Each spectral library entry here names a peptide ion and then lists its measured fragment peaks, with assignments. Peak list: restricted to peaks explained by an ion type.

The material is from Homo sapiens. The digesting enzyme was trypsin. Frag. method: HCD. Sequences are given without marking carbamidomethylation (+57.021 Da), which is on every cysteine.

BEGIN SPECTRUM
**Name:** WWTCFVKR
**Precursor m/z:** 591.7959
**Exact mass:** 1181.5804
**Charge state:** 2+
• 996.50(26) (y7)
• 810.43(100) (y6)
• 793.39(4) (y6-NH3)
• 709.38(24) (y5)
• 583.28(13) (parent-NH3++)
• 582.79(4) (parent-H2O++)
• 549.35(12) (y4)
• 498.76(7) (y7++)
• 405.72(5) (y6++)
• 402.28(6) (y3)
• 373.16(10) (b2)
• 355.19(4) (y5++)
• 345.17(27) (a2)
• 303.21(8) (y2)
• 262.09(2) (TC internal)
• 175.12(21) (y1)
• 159.09(75) (imm. W)
• 120.08(5) (imm. F)
END SPECTRUM
Posterior probability: 0.99

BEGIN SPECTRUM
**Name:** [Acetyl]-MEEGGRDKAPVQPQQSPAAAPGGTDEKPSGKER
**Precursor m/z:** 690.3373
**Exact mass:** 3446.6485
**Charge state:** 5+
• 1357.67(3) (y13)
• 1046.00(6) (b20++)
• 1010.48(5) (b19++)
• 974.96(9) (b18++)
• 930.50(4) (y8)
• 890.92(18) (b16++)
• 881.91(10) (b16-H2O++)
• 878.44(4) (y18++ iso1)
• 877.93(3) (y18++)
• 847.40(9) (b15++)
• 838.89(2) (b15-NH3++)
• 834.42(24) (y17++)
• 801.46(3) (y7)
• 785.89(6) (y16++)
• 783.37(8) (b14++)
• 750.38(11) (y15++)
• 715.36(10) (y14++ iso1)
• 714.86(10) (y14++)
• 679.34(100) (y13++)
• 673.36(15) (y6)
• 670.82(19) (b12++)
• 670.33(6) (y13-H2O++)
• 662.31(3) (b12-NH3++)
• 650.31(2) (b18+++)
• 630.81(15) (y12++)
• 602.30(4) (y11++)
• 594.61(11) (b16+++ iso1)
• 594.28(8) (b16+++)
• 565.27(3) (b15+++)
• 557.22(2) (PGGTDE internal)
• 556.62(12) (y17+++)
• 476.91(4) (y14+++)
• 465.75(4) (y8++)
• 453.23(43) (y13+++)
• 441.21(3) (PQQS internal)
• 428.18(8) (PGGTD internal)
• 354.18(7) (QPQ internal)
• 337.18(6) (y6++)
• 325.19(4) (PVQ internal)
• 311.17(8) (PAAA internal)
• 303.10(2) (b2)
• 256.13(2) (SPA internal)
• 240.13(11) (PAA internal)
• 226.12(9) (QP internal)
• 175.12(4) (y1)
• 174.06(5) (b1)
• 169.10(10) (AP internal)
• 146.06(3) (a1)
• 141.10(6) (AP-CO internal)
• 101.07(4) (imm. Q)
END SPECTRUM
Posterior probability: 0.99

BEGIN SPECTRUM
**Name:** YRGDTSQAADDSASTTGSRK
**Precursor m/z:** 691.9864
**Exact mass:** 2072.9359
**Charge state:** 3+
• 1338.57(3) (b13)
• 1266.59(12) (y13)
• 1249.52(8) (b12-H2O)
• 1195.56(24) (y12)
• 1180.48(21) (b11)
• 1124.52(46) (y11)
• 1107.49(4) (y11-NH3)
• 1065.47(25) (b10)
• 1009.49(28) (y10)
• 991.48(5) (y10-H2O)
• 950.44(28) (b9)
• 894.46(39) (y9)
• 879.40(52) (b8)
• 862.36(10) (b8-NH3)
• 851.40(17) (a8)
• 807.43(50) (y8)
• 736.40(100) (y7)
• 719.37(5) (y7-NH3)
• 718.39(4) (y7-H2O)
• 680.30(23) (b6)
• 662.29(23) (b6-H2O)
• 649.36(54) (y6)
• 593.27(18) (b5)
• 548.32(43) (y5)
• 492.22(16) (b4)
• 447.27(36) (y4)
• 373.14(5) (AADD internal)
• 320.17(7) (b2)
• 318.09(10) (DDS internal)
• 303.15(12) (b2-NH3)
• 302.10(12) (ADD internal)
• 300.08(4) (DDS-H2O internal)
• 258.11(11) (AAD internal)
• 231.06(4) (DD internal)
• 216.10(8) (SQ internal)
• 203.07(4) (DS internal)
• 187.07(5) (AD internal)
• 159.08(8) (SA internal)
• 143.08(9) (AA internal)
• 136.08(12) (imm. Y)
• 131.08(4) (SA-CO internal)
• 129.10(4) (y1-H2O)
• 115.09(4) (AA-CO internal)
END SPECTRUM
Posterior probability: 0.98

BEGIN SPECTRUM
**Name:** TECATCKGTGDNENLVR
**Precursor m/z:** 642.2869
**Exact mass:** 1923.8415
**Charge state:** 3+
• 1203.60(9) (y11 iso1)
• 1202.60(8) (y11)
• 1074.51(46) (y10)
• 1017.49(10) (y9)
• 916.44(21) (y8)
• 859.42(9) (y7)
• 847.88(83) (y15++)
• 839.36(19) (y15-NH3++)
• 838.88(14) (y15-H2O++)
• 767.87(29) (y14++)
• 758.85(9) (y14-H2O++)
• 744.40(20) (y6)
• 732.35(28) (y13++)
• 723.84(9) (y13-NH3++)
• 723.35(5) (y13-H2O++)
• 681.82(16) (y12++)
• 630.35(11) (y5)
• 601.81(19) (y11++)
• 501.31(18) (y4)
• 391.13(10) (b3)
• 387.27(8) (y3)
• 333.12(11) (CAT internal)
• 315.11(9) (CAT-H2O internal)
• 289.13(11) (CK internal)
• 274.19(9) (y2)
• 262.08(10) (TC internal)
• 232.07(11) (CA internal)
• 231.10(53) (b2)
• 204.08(14) (CA-CO internal)
• 203.10(100) (a2)
• 175.12(25) (y1)
• 133.04(40) (imm. C(cam))
• 102.06(8) (imm. E)
END SPECTRUM
Posterior probability: 0.99

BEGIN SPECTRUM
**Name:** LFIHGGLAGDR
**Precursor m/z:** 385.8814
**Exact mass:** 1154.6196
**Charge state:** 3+
• 782.39(20) (y8)
• 738.43(4) (b7)
• 645.33(82) (y7)
• 625.35(10) (b6)
• 597.35(5) (a6)
• 588.31(13) (y6)
• 531.29(2) (y5)
• 521.78(15) (y10++)
• 448.24(12) (y9++)
• 418.20(24) (y4)
• 398.22(14) (FIH internal)
• 391.70(100) (y8++)
• 382.69(4) (y8-H2O++)
• 380.21(4) (parent-NH3+++)
• 365.19(4) (IHGG internal)
• 347.17(18) (y3)
• 308.17(4) (IHG internal)
• 261.16(5) (b2)
• 252.11(2) (HGG internal)
• 251.15(16) (IH internal)
• 233.17(31) (a2)
• 223.16(5) (IH-CO internal)
• 209.61(2) (y4++)
• 195.09(9) (HG internal)
• 175.12(32) (y1)
• 158.09(3) (y1-NH3)
• 120.08(32) (imm. F)
• 110.07(27) (imm. H)
END SPECTRUM
Posterior probability: 0.99